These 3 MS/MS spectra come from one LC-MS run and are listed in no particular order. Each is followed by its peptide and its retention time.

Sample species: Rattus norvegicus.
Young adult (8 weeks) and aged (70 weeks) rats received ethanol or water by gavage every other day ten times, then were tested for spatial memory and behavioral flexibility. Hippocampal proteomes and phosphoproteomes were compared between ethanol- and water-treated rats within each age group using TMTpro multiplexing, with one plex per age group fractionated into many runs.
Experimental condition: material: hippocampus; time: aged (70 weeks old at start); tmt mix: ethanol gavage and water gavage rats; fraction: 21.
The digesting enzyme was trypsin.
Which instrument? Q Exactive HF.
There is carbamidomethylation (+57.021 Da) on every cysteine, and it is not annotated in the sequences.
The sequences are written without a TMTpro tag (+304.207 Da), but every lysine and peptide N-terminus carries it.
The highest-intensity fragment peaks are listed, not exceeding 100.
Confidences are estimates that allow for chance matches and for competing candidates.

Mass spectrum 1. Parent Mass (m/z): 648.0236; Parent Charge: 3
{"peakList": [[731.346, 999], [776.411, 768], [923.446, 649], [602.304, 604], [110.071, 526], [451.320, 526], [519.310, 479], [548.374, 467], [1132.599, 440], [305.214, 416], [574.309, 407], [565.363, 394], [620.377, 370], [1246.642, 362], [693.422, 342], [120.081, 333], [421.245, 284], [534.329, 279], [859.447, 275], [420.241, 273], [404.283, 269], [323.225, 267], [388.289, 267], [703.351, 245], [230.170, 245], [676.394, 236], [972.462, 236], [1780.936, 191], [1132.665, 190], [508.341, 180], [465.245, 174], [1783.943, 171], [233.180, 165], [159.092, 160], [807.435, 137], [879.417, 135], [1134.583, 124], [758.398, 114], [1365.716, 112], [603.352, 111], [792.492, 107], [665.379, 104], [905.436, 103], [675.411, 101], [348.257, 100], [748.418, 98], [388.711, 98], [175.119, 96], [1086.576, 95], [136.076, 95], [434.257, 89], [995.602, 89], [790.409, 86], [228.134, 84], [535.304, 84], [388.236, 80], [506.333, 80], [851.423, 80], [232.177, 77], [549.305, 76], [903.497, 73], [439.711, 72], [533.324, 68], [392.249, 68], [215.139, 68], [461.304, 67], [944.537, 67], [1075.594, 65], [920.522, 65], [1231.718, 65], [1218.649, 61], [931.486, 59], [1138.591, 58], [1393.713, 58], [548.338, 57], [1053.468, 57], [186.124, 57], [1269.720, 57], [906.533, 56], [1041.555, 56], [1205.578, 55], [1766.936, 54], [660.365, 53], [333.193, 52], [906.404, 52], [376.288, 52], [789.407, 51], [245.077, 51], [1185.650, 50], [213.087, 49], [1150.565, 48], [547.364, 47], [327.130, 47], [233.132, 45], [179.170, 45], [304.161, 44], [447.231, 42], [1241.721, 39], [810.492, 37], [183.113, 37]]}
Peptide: VDEQM(ox)LNVQNK [0.99]
Matched peaks: 305.21 -> cleaved tag, 376.29 -> a1, 388.24 -> y4-NH3++, 404.28 -> b1, 451.32 -> y1, 519.31 -> b2, 548.34 -> y2-NH3, 565.36 -> y2, 675.41 -> y3-H2O, 676.39 -> y3-NH3, 693.42 -> y3, 748.42 -> a4, 758.40 -> b4-H2O, 776.41 -> b4, 792.49 -> y4, 859.45 -> b5-CH4SO, 905.44 -> b5-H2O, 906.53 -> y5, 923.45 -> b5, 1086.58 -> b7-CH4SO, 1150.57 -> b7, 1185.65 -> b8-CH4SO
RT (min): 49.3

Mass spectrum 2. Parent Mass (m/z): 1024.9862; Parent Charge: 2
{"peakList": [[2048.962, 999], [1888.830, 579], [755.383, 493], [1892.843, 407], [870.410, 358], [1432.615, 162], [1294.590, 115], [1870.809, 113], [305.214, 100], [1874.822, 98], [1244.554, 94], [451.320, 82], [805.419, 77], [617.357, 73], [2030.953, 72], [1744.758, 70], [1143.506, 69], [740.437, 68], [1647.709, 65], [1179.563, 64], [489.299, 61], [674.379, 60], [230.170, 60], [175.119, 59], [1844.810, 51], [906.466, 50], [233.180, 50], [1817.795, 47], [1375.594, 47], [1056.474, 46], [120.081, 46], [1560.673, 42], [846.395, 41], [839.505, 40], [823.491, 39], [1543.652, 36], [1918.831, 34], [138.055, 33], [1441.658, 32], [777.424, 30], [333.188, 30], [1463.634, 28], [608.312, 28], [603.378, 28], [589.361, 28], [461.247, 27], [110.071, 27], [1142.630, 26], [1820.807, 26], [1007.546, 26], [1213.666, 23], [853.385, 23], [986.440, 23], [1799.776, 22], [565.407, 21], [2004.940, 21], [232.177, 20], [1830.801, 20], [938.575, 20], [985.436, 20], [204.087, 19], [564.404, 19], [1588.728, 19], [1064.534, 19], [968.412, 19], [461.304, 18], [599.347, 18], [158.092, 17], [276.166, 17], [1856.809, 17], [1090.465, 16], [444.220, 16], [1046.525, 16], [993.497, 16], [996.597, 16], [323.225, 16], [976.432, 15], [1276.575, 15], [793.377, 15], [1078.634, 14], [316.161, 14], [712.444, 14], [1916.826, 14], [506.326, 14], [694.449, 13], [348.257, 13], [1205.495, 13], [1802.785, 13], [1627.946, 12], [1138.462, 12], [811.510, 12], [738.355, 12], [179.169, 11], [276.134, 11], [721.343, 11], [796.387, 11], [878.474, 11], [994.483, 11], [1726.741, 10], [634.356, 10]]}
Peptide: PSQGMTSADDFFQGTR [0.99]
Matched peaks: 120.08 -> immonium F, 158.09 -> y1-NH3, 175.12 -> y1, 276.13 -> int. FQ, 276.17 -> y2, 305.21 -> cleaved tag, 316.16 -> y3-NH3, 333.19 -> y3, 444.22 -> y4-NH3, 461.25 -> y4, 461.30 -> a2, 489.30 -> b2, 589.36 -> a3, 599.35 -> b3-H2O, 608.31 -> y5, 617.36 -> b3, 674.38 -> b4, 738.36 -> y6-NH3, 755.38 -> y6, 777.42 -> a5, 805.42 -> b5, 853.39 -> y7-NH3, 870.41 -> y7, 878.47 -> a6, 906.47 -> b6, 968.41 -> y8-NH3, 985.44 -> y8, 986.44 -> y8 13C, 993.50 -> b7, 1046.53 -> b8-H2O, 1056.47 -> y9, 1064.53 -> b8, 1143.51 -> y10, 1179.56 -> b9, 1244.55 -> y11, 1276.58 -> b10-H2O, 1294.59 -> b10, 1375.59 -> y12, 1432.62 -> y13, 1441.66 -> b11, 1543.65 -> y14-NH3, 1560.67 -> y14, 1588.73 -> b12, 1647.71 -> y15, 2048.96 -> precursor
RT (min): 64.9

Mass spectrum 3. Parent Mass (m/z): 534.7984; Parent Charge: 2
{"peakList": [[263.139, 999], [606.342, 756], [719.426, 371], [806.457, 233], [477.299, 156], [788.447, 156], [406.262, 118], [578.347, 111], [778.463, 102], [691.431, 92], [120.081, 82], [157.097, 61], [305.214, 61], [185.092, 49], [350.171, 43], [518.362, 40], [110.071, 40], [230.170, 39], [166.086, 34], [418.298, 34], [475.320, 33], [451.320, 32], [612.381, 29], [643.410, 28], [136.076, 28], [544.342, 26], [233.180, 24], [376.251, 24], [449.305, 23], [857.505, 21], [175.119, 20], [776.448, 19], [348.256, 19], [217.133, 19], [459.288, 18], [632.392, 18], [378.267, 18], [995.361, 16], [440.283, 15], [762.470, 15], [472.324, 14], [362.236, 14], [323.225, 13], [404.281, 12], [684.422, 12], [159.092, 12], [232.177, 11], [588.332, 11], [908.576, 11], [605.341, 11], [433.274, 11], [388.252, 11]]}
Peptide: TAELSPF [0.99]
Matched peaks: 120.08 -> immonium F, 157.10 -> int. SP-CO, 166.09 -> y1, 185.09 -> int. SP, 263.14 -> y2, 305.21 -> cleaved tag, 350.17 -> y3, 378.27 -> a1, 406.26 -> b1, 449.31 -> a2, 459.29 -> b2-H2O, 477.30 -> b2, 578.35 -> a3, 588.33 -> b3-H2O, 606.34 -> b3, 691.43 -> a4, 719.43 -> b4, 778.46 -> a5, 788.45 -> b5-H2O, 806.46 -> b5
RT (min): 79.8